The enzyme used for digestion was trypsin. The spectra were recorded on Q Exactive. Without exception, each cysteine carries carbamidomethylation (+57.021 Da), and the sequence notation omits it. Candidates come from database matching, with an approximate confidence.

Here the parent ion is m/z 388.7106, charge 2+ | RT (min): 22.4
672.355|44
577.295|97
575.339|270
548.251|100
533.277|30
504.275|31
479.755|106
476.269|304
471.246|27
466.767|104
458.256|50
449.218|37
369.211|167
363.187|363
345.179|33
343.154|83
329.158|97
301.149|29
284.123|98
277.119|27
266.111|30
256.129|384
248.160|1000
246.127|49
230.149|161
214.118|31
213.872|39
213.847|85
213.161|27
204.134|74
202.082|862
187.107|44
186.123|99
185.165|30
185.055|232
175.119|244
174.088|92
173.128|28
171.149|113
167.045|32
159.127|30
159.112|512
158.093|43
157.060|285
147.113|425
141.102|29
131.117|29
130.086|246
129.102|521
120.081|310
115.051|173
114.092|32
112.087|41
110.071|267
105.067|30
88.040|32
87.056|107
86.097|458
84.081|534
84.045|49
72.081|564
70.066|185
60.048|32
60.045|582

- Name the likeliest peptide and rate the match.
  - SNVLDTK - 99%

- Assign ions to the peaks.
  248.160 (y(2)) | 202.082 (b(2)) | 60.045 (a(1)) | 72.081 (immonium V) | 84.081 (immonium K-NH3) | 129.102 (y(1)-H2O) | 86.097 (immonium L/I) | 147.113 (y(1)) | 363.187 (y(3)) | 476.269 (y(4)) | 575.339 (y(5)) | 130.086 (y(1)-NH3) | 185.055 (b(2)-NH3) | 230.149 (y(2)-H2O) | 87.056 (immonium N) | 186.123 (internal NV-CO) | 284.123 (b(3)-NH3) | 174.088 (a(2)) | 458.256 (y(4)-H2O) | 672.355 (y(6)-NH3) | 345.179 (y(3)-H2O) | 88.040 (immonium D) | 214.118 (internal NV) | 185.165 (internal VL-CO) | 301.149 (b(3)) | 213.161 (internal VL)

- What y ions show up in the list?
  y1, y2, y3, y4 and y5.